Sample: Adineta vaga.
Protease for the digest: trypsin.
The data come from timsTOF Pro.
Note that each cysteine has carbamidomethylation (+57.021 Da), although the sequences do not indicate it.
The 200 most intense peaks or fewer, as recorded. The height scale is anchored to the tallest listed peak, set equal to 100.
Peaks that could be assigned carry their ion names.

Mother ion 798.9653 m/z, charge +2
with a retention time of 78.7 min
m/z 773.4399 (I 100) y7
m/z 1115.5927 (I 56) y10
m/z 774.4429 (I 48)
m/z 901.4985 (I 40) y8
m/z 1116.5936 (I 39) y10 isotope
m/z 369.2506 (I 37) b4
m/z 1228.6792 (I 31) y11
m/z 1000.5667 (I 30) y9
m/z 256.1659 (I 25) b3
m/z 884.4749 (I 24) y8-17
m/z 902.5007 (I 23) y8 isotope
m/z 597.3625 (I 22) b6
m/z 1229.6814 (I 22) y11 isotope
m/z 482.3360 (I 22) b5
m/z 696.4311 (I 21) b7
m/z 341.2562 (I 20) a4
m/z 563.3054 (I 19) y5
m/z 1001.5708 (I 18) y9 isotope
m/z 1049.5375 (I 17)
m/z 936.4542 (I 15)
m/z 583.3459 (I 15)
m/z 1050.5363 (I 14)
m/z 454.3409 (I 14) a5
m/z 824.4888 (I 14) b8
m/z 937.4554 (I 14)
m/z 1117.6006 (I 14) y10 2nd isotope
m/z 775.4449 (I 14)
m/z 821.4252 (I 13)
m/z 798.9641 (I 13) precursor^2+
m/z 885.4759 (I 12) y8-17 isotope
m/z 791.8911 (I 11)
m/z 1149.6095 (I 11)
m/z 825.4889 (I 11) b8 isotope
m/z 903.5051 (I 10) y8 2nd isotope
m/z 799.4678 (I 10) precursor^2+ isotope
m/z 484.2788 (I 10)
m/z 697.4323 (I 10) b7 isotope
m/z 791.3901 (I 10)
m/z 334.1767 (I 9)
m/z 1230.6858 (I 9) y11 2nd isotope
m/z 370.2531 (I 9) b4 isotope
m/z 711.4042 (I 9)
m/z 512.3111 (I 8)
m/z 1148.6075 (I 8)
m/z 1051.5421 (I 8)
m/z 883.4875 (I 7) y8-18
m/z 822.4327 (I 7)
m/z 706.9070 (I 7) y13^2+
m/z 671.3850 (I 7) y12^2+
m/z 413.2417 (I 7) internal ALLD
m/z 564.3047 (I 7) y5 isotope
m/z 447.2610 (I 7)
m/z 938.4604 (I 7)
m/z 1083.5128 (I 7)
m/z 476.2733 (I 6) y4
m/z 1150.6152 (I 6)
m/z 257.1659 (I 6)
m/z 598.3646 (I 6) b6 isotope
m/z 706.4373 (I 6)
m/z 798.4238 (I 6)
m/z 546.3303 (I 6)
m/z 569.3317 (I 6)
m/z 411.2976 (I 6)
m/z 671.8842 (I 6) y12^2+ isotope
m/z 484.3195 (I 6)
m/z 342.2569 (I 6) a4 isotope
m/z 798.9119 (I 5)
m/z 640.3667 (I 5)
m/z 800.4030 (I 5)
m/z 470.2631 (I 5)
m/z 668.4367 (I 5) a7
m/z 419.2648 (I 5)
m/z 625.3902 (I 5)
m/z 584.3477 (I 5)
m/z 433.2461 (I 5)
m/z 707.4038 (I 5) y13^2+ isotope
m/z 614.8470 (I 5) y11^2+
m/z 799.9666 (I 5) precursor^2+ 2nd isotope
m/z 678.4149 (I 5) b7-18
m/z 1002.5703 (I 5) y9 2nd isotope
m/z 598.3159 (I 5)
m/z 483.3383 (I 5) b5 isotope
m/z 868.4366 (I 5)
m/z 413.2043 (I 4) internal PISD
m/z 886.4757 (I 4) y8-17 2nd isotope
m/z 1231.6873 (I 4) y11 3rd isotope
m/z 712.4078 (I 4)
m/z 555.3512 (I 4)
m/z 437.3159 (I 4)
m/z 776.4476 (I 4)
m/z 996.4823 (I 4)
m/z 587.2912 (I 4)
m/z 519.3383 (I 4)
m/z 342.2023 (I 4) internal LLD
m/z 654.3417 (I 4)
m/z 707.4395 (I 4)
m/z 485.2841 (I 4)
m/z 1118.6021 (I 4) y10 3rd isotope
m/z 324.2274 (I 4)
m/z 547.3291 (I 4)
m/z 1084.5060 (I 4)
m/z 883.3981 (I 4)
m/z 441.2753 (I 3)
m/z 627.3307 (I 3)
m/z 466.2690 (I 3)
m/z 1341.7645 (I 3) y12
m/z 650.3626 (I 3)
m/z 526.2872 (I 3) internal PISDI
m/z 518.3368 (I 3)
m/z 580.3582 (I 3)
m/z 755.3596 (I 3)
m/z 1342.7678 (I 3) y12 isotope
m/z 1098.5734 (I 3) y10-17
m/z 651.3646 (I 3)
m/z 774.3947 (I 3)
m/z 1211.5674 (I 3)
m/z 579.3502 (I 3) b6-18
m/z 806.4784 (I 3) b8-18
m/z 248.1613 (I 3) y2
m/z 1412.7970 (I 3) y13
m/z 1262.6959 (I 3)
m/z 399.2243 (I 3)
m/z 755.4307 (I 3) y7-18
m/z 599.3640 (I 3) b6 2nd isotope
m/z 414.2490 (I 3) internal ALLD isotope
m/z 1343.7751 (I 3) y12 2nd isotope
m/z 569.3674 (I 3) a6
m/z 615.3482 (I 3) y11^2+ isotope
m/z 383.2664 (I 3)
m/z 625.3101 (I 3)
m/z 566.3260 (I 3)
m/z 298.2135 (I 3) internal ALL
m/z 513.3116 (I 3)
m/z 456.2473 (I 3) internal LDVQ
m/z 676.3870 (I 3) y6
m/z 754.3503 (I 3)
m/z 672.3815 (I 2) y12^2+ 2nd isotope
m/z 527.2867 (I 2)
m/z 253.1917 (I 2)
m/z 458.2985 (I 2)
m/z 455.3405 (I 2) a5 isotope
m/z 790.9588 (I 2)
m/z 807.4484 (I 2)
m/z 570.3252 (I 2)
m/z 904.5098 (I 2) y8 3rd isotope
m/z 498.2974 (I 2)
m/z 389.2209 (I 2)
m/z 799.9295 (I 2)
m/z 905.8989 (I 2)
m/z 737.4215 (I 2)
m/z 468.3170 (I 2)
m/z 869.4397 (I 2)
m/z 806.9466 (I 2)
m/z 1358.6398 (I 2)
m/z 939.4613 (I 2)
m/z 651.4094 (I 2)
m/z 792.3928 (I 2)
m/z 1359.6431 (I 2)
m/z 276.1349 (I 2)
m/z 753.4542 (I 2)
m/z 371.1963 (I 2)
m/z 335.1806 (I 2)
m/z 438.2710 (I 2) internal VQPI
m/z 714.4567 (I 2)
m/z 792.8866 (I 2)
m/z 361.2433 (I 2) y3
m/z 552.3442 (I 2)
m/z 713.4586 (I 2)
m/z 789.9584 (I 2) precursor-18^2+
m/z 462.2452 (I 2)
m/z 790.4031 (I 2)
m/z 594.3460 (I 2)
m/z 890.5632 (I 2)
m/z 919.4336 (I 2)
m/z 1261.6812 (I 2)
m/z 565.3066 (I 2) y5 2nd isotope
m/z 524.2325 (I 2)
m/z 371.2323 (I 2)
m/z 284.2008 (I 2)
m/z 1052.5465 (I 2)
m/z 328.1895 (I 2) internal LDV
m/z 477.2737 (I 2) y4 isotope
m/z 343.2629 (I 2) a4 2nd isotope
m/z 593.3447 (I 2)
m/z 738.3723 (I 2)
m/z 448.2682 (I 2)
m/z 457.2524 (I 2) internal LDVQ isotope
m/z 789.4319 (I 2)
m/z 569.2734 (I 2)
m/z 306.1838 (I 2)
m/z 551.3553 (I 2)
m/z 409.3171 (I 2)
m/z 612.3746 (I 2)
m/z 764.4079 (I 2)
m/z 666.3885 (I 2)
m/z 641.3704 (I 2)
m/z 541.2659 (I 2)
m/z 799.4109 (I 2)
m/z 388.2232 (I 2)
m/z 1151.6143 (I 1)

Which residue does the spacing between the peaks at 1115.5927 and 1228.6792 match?
The match is leucine or isoleucine (L/I): gap 113.0865, residue mass 113.0841.

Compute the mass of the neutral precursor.
Evaluating 2 × (m/z − 1.00728) gives 1595.916 Da.

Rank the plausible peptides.
LAALLDVQPISDITK
Chance of being right: 0.99
Further peaks fit a co-eluting peptide: YGIIVIDGNGSLFAR [z=2] - 334.1767 b3; 447.2610 b4; 546.3303 b5; 593.3447 y5; 650.3626 y6; 764.4079 y7; 774.4429 b7; 821.4252 y8; 936.4542 y9; 1049.5375 y10; 1148.6075 y11